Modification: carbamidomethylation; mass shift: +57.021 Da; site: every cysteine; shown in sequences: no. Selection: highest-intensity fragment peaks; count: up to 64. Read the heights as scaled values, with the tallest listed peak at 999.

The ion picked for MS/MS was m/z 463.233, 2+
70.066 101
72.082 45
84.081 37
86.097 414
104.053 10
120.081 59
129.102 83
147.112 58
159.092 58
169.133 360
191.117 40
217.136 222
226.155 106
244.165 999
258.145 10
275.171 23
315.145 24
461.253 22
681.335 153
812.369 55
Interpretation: LMGYWQK, very high, 99%
PTMs: none | Chemical formula: C44H64N10O10S | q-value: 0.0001 | Protein: Transcriptional regulator, TetR family (PP_2475, Q88K18) | Residues: 85-91 | Taxon: Pseudomonas putida | Precursor neutral mass: 924.451 Da
Fragment ions: 84.081 is imm K-NH3; 86.097 is imm L/I; 104.053 is imm M; 129.102 is y1-H2O; 147.112 is y1; 159.092 is imm W; 217.136 is a2; 258.145 is y2-NH3; 275.171 is y2; 461.253 is y3; 681.335 is y5; 812.369 is y6

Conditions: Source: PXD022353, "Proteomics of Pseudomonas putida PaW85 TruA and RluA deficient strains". Sample species: Pseudomonas putida KT2440. Conditions of this sample: strain: PaW85 (KT2440 isogenic); material: whole cells; genotype: wild type; medium: M9 glucose + casamino acids; time: mid-log phase. Digested with trypsin. The peptides were measured on LTQ Orbitrap XL.